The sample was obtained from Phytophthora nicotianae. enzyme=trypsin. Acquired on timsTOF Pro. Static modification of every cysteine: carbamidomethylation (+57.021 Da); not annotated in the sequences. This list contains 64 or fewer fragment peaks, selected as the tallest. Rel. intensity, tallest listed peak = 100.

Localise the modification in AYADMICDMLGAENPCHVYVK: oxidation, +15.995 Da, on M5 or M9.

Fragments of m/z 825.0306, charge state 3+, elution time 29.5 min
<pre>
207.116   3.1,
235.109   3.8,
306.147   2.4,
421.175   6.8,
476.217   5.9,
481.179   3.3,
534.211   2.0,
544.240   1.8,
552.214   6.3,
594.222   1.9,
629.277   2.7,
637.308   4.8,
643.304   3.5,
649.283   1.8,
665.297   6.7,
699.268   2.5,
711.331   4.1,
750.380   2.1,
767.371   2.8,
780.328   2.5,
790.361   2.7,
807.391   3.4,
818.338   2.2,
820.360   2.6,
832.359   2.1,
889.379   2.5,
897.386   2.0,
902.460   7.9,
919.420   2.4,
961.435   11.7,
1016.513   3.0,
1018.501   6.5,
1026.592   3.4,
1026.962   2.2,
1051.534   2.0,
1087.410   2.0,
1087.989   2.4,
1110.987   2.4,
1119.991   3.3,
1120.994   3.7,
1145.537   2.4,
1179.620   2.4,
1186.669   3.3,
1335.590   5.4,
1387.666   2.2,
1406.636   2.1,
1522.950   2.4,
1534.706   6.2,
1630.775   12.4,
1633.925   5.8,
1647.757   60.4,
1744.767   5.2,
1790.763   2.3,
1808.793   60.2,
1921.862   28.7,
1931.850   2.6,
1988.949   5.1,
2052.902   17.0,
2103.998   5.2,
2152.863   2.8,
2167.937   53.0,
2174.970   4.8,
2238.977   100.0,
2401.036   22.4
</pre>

There is a fit between y16++ at 961.435, y15+ at 1808.793 and y16+ at 1921.862 and M9, and none between y16++ at 961.435, y15+ at 1808.793 and y16+ at 1921.862 and M5. Localized to M9: AYADMICDM(ox)LGAENPCHVYVK.

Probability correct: 0.99
Fragment matches: 902.460 -> y7+ | 1016.513 -> y8+ | 1145.537 -> y9+ | 637.308 -> y11++ | 767.371 -> y13++ | 1808.793 -> y15+ | 1921.862 -> y16+ | 961.435 -> y16++ | 2052.902 -> y17+ | 1026.962 -> y17++ | 2167.937 -> y18+ | 2238.977 -> y19+ | 1119.991 -> y19++ | 235.109 -> b2+ | 306.147 -> b3+ | 421.175 -> b4+ | 552.214 -> b5+ | 665.297 -> b6+ | 1087.410 -> b9+ | 1790.763 -> y15-H2O+ | 2174.970 -> y19-CH4SO+ | 1087.989 -> y19-CH4SO++ | 1110.987 -> y19-H2O++ | 534.211 -> b5-H2O+ | 207.116 -> a2+ | 481.179 -> internal YADM